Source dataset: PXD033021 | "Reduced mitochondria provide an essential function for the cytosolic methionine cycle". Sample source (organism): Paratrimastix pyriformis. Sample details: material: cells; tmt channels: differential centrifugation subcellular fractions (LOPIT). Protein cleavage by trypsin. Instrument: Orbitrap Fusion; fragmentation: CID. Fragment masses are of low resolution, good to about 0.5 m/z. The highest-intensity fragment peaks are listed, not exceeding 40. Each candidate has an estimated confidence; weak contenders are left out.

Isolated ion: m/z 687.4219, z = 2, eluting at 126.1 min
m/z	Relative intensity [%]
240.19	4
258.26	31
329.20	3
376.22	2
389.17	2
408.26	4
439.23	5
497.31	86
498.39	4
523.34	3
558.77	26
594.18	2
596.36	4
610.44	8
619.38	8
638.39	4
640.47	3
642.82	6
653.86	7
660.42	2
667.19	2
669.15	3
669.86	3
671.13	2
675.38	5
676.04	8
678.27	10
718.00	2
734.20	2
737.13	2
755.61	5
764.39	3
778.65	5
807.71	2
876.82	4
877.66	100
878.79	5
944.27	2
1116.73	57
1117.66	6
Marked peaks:
y3 +PAA: 258.26
y4 +A: 329.20
y6 +PA: 497.31
y7 +V: 596.36
y9 +PA: 764.39
b4: 610.44
b6 +PA: 778.65
b7 +V: 877.66
b10 +PAA: 1116.73
y3-H2O: 240.19
precursor-H2O++: 678.27
y6 isotope: 498.39
b7 isotope: 878.79
b10 isotope: 1117.66
Likeliest peptide: (tmt)-LVPAPAVPAAPAA
Confidence: 99%
Modifications: a TMT 6/10/11-plex tag on the N-terminus
Error: +0.8 ppm
Backbone bonds with an ion: 5 of 12
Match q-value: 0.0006
Precursor neutral mass: 1372.829 Da
Cleavage: one end was not made by the enzyme